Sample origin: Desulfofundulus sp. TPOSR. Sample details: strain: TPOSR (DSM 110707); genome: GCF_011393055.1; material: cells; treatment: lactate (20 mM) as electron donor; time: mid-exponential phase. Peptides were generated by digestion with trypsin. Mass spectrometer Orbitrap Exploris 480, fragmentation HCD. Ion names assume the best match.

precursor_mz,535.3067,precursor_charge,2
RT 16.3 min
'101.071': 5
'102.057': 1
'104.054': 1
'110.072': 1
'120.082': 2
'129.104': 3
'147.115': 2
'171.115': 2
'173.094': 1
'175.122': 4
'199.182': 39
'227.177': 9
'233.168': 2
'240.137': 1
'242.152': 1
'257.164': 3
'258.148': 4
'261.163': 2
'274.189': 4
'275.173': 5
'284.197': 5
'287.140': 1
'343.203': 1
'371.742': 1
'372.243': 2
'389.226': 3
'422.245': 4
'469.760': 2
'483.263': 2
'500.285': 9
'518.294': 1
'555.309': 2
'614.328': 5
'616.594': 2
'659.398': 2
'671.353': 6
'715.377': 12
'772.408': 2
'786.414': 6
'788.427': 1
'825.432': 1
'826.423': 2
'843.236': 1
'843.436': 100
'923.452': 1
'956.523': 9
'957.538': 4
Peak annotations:
ion	m/z
y1	175.122
y2	274.189
y4	500.285
y5	614.328
y6	715.377
y7	786.414
y8	843.436
y9	956.523
b2	227.177
b3	284.197
y2-NH3	257.164
y4-NH3	483.263
y8-H2O	825.432
y9-H2O^2+	469.760
a2	199.182
internal IG	171.115
internal AT	173.094
internal IGA	242.152
E immonium	102.057
Proposed peptide: IIGATNPEVR - firm
Formula: C46H80N14O15 | Precursor mass error: +5.7 ppm | Matched intensity: 77% | Bond coverage: 8 of 9 | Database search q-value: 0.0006 | Cleavage: one end was not made by the enzyme